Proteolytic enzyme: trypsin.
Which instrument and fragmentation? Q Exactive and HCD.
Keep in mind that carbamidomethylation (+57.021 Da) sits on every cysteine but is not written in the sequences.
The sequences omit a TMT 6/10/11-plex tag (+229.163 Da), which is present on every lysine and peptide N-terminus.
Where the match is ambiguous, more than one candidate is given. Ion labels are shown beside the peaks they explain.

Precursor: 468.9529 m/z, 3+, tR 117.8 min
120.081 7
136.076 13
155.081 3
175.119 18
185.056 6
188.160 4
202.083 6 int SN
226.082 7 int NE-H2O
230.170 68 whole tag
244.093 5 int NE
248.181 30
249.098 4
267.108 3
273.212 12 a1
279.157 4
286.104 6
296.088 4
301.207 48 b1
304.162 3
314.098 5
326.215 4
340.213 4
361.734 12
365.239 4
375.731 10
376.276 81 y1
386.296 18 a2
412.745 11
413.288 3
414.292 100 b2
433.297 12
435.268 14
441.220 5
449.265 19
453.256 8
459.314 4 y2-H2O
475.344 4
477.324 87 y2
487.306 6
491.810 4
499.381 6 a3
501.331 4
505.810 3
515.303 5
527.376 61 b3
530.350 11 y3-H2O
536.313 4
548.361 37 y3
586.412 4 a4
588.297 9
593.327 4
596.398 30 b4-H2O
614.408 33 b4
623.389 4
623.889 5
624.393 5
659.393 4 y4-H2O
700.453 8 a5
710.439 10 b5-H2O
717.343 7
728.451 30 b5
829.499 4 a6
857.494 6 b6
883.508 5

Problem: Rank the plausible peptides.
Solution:
1. AILSNEATK: 0.99

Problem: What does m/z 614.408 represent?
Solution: Assignment for m/z 614.408: b4, i.e. the first 4 residues (AILS), charge 1+.